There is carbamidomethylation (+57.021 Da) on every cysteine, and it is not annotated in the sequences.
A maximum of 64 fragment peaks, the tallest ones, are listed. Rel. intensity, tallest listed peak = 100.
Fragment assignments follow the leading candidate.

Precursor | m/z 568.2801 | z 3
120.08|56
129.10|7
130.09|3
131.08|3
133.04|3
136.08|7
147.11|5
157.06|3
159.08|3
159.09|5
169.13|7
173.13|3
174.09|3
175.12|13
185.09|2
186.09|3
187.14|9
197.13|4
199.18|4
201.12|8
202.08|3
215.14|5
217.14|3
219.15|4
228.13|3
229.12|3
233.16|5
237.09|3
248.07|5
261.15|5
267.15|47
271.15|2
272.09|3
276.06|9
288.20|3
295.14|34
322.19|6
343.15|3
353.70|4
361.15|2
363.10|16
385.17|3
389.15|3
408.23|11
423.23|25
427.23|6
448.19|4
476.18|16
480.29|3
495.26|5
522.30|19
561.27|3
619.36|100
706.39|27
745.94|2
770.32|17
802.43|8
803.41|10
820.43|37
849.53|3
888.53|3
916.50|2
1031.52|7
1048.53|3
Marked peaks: 120.08 [immonium F], 133.04 [immonium C(cam)], 169.13 [internal-PV-CO], 173.13 [internal-LS-CO], 174.09 [internal-NS-CO], 175.12 [y1], 185.09 [internal-SP], 197.13 [internal-PV], 201.12 [internal-LS], 202.08 [internal-NS], 228.13 [internal-IN], 229.12 [internal-DI], 248.07 [internal-SC], 267.15 [a2], 276.06 [internal-CD], 295.14 [b2], 322.19 [y2], 343.15 [internal-LSC-H2O], 353.70 [y6++], 361.15 [internal-LSC], 363.10 [internal-SCD], 389.15 [internal-CDI], 408.23 [b3], 423.23 [y3], 476.18 [internal-LSCD], 495.26 [b4], 522.30 [y4], 619.36 [y5], 706.39 [y6], 770.32 [b6], 802.43 [y7-H2O], 803.41 [y7-NH3], 820.43 [y7], 916.50 [y8-NH3], 1031.52 [y9-NH3]
Interpretation: FFLSCDINSPVTFR - 0.99
Modified residues: only the fixed ones; Monoisotopic mass: 1701.8185 Da; Precursor error: -0.0 ppm; Explained intensity: 82%; Backbone bonds with an ion: 11 of 13; Observed mass: 1701.818 Da; Residues whose order the peaks leave open: C5-D6

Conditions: Taxonomy: Arabidopsis thaliana. Sample details: strain: Col-0; material: root; treatment: biotin 150 µM, 1 h; extract: streptavidin pull-down of biotinylated proteins. The digesting enzyme was trypsin. Acquisition was done on Q Exactive HF. The software merged each recognised isotope cluster into one peak at charge 1.